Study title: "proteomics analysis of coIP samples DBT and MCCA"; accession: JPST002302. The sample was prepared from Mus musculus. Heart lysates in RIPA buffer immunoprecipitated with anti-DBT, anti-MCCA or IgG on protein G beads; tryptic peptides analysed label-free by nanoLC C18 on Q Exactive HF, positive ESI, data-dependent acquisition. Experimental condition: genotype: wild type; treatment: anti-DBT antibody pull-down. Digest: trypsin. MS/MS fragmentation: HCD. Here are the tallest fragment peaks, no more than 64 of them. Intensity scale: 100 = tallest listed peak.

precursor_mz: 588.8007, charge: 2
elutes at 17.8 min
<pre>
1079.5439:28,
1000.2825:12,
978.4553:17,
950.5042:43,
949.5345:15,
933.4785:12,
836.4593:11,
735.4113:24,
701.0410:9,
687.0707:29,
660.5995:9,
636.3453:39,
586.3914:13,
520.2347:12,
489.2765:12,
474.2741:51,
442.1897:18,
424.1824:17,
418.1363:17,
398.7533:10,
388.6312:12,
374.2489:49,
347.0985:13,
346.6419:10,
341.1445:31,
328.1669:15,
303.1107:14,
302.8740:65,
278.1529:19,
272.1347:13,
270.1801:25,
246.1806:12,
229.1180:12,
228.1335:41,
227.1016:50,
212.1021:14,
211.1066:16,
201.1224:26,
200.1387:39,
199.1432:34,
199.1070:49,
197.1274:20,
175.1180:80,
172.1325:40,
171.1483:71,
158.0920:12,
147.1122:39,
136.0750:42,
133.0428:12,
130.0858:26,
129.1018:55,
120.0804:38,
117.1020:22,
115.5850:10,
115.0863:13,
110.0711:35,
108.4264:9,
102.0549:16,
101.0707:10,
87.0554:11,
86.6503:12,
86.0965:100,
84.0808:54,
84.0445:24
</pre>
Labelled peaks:
175.1180 → y1
374.2489 → y3
489.2765 → y4
636.3453 → y5
735.4113 → y6
836.4593 → y7
950.5042 → y8
1079.5439 → y9
227.1016 → b2
341.1445 → b3
442.1897 → b4
158.0920 → y1-NH3
933.4785 → y8-NH3
424.1824 → b4-H2O
199.1070 → a2
84.0445 → imm. E-H2O
84.0808 → imm. K-NH3
87.0554 → imm. N
102.0549 → imm. E
120.0804 → imm. F
Best match: PENTVFDAKR
Estimated confidence: 0.99
Runners-up: -
Mods: none | Elemental formula: C51H81N15O17 | Explained intensity: 36% | Cleavages seen: 8 of 9 | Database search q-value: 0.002 | Protein: Endoplasmic reticulum chaperone BiP (Hspa5, P20029) | Location: 89-98 | Precursor neutral mass: 1175.587 Da | Termini: one end was not made by the enzyme | Stretches of unproven order: A8-K9